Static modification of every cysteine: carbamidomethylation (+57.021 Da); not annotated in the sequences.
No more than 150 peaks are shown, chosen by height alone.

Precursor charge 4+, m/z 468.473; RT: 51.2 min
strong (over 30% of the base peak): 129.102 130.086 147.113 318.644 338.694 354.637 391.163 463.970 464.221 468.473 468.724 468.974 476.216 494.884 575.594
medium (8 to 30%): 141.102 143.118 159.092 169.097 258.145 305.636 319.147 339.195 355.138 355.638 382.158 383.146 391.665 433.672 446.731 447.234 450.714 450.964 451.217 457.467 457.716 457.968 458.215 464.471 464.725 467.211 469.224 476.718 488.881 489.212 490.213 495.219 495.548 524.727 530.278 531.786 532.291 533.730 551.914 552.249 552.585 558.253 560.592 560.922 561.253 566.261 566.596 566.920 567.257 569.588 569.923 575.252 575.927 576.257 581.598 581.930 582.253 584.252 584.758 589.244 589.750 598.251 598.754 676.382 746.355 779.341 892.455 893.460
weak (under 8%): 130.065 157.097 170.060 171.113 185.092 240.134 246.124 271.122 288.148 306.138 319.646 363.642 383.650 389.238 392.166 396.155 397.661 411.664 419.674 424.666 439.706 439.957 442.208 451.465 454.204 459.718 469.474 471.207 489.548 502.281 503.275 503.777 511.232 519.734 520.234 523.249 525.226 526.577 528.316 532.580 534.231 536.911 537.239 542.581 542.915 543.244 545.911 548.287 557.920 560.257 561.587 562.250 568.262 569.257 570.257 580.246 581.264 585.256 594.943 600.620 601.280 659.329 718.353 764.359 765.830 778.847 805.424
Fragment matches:
  147.113 y1
  389.238 y3
  676.382 y5
  338.694 y5^2+
  805.424 y6
  892.455 y7
  446.731 y7^2+
  503.275 y8^2+
  531.786 y9^2+
  600.620 y15^3+
  450.714 y15^4+
  169.097 b2
  442.208 b4
  129.102 y1-18
  130.086 y1-17
  258.145 y2-18
  528.316 y4-17
  141.102 a2
  463.970 parent-18^4+
  464.221 parent-17^4+
  468.473 parent^4+
  530.278 internal-EMRL
  159.092 imm. W
  339.195 y5^2+ isotope
  447.234 y7^2+ isotope
  450.964 y15^4+ isotope
  451.217 y15^4+ 2nd isotope
  451.465 y15^4+ 3rd isotope
  464.471 parent-17^4+ isotope
  464.725 parent-17^4+ 2nd isotope
  468.724 parent^4+ isotope
  468.974 parent^4+ 2nd isotope
  469.224 parent^4+ 3rd isotope
  503.777 y8^2+ isotope
  532.291 y9^2+ isotope
  893.460 y7 isotope
Candidate: APSWIDTGLSEMRLEK with a calcium ion in place of two protons (+37.947 Da) (unlocalised) (90%)
Protein match: Alpha-crystallin B chain (CRYAB, P02510)
Residues: 57-72
Species: Bos taurus

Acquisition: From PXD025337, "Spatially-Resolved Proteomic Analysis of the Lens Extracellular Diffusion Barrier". Organism: Bos taurus. Sample details: material: lens cortex (laser capture microdissected). The proteins were cleaved with trypsin. Spectra were recorded on Q Exactive Plus using HCD fragmentation.